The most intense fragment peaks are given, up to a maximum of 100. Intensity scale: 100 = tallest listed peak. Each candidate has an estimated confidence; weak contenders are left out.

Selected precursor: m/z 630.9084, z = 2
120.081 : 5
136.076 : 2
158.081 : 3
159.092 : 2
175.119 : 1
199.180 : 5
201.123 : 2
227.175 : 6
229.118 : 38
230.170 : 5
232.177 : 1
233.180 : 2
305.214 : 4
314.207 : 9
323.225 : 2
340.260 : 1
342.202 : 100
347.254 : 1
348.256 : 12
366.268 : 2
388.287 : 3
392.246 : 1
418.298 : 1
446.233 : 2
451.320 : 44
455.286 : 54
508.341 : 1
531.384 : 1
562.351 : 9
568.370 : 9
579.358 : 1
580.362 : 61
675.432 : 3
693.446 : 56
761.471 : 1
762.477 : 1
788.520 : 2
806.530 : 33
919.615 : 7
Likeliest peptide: VIEILIEK[+304.2071] (confidence 85%); or VEIILIEK[+304.2071] (confidence 10%)
Two adjacent residues could be the other way round.
Mods: a TMTpro tag on K8; Molecular formula: C53[13C]7H106N10[15N]2O16; Theoretical neutral mass: 1259.8025 Da; Cleavages seen: 5 of 7; Measured neutral mass: 1259.802 Da; Order taken from the database: V1-E3
Labelled peaks (top candidate): 342.202 b3 | 580.362 y2 | 693.446 y3 | 455.286 b4 | 451.320 y1 | 806.530 y4 | 314.207 a3 | 568.370 b5 | 562.351 y2-H2O | 919.615 y5 | 227.175 internal-IL | 199.180 internal-IL-CO | 305.214 whole tag | 675.432 y3-H2O | 788.520 y4-H2O | 340.260 internal-ILI

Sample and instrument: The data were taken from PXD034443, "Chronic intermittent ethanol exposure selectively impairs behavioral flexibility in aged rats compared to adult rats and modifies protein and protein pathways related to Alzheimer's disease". The sample comes from Rattus norvegicus. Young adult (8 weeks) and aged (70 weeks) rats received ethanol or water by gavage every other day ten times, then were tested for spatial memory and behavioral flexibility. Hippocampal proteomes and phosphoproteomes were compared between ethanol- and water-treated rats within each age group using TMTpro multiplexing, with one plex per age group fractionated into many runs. The sample: material: hippocampus; time: young adult (8 weeks old at start); tmt mix: ethanol gavage and water gavage rats; fraction: 18. Enzyme used for proteolysis: trypsin. MS/MS acquired on Q Exactive HF.